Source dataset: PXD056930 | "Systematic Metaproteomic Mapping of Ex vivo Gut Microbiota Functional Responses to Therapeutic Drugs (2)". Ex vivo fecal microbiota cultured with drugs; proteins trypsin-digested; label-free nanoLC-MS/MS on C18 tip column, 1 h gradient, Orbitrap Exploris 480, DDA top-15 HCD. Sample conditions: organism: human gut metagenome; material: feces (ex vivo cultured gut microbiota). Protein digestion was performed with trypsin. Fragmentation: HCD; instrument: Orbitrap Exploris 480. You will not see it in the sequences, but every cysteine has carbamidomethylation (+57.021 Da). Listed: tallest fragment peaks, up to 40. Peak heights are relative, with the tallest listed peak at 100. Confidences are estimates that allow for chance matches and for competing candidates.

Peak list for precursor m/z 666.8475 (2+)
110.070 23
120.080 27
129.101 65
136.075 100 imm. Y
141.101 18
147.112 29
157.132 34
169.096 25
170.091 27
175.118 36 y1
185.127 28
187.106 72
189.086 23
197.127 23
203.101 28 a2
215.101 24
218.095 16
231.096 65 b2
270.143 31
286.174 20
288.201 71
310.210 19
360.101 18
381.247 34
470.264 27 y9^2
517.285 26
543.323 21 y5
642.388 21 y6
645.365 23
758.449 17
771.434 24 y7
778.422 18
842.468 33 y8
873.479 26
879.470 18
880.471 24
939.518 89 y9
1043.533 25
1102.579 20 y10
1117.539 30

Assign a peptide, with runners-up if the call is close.
#1 TEYPAEVSPLAR, 0.99

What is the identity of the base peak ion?
It is imm. Y at m/z 136.075: the immonium ion of tyrosine.